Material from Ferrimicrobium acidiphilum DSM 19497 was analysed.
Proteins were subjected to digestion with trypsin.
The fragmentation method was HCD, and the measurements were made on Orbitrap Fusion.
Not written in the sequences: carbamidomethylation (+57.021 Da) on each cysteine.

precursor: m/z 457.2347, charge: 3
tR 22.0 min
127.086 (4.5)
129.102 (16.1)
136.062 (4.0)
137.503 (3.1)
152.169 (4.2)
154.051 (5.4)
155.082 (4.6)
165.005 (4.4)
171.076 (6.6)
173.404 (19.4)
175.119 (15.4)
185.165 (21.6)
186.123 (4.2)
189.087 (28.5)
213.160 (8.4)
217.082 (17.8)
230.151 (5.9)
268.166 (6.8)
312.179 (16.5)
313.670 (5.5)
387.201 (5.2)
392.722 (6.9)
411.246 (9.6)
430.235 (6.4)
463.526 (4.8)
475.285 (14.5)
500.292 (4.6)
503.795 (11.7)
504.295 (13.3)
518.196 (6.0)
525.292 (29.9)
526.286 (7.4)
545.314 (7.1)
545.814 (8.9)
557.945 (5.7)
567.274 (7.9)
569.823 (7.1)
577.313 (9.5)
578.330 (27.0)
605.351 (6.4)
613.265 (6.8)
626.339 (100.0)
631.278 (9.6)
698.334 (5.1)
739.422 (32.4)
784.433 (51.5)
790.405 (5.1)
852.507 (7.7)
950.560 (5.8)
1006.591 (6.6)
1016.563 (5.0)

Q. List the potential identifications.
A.
1. SEM(+15.99)GPLITNVHR (99%)

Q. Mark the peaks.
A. {"127.086": "GP-CO internal", "155.082": "GP internal", "175.119": "y1", "189.087": "a2", "217.082": "b2", "268.166": "GPL internal", "312.179": "y2", "313.670": "y5++", "411.246": "y3", "475.285": "y8++", "503.795": "y9++", "504.295": "y9++ isotope", "518.196": "b5", "525.292": "y4", "545.314": "y10-CH4SO++", "545.814": "y10-CH4SO++ isotope", "577.313": "y10++", "613.265": "b6-H2O", "626.339": "y5", "631.278": "b6", "739.422": "y6", "852.507": "y7", "1006.591": "y9"}

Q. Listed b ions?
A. b2, b5 and b6.

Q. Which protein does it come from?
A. methylmalonate-semialdehyde dehydrogenase (CoA acylating) (bauC, A0A0D8FXH6), residues 319 to 330.

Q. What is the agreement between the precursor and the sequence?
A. Calculated m/z: 457.2346; error: +0.2 ppm.